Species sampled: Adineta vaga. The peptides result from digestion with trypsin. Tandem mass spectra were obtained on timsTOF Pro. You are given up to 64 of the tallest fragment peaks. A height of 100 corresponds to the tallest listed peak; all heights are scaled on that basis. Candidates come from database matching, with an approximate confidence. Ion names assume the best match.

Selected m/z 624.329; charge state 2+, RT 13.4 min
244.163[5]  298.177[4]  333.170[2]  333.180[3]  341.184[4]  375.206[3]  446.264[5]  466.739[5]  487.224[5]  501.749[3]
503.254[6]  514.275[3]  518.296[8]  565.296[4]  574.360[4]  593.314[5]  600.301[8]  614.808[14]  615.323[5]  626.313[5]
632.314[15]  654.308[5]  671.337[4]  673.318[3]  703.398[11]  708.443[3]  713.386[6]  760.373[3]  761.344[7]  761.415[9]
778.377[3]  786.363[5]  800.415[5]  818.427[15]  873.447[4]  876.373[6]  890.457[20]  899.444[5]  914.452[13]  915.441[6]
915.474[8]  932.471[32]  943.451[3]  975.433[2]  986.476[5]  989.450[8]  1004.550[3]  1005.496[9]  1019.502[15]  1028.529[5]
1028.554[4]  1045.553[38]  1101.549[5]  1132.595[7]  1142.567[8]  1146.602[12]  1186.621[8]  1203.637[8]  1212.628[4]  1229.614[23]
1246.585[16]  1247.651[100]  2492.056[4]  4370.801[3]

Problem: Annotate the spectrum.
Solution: {"333.180": "y3", "446.264": "y4", "574.360": "y5", "703.398": "y6", "818.427": "y7", "932.471": "y8", "466.739": "y8^2", "1045.553": "y9", "1146.602": "y10", "915.474": "b8", "1101.549": "b10", "800.415": "y7-H2O", "914.452": "y8-H2O", "915.441": "y8-NH3", "1028.529": "y9-NH3", "514.275": "y9-H2O^2", "565.296": "y10-NH3^2", "298.177": "b3-H2O", "615.323": "precursor-H2O^2", "1247.651": "precursor"}

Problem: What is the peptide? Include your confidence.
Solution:
  TTINDEKLADK [0.99]
Likely co-fragmented peptide: EQLDEEQEAR (2+, m/z 623.78): y4 503.254, y6 761.344, y7 876.373, y8 989.450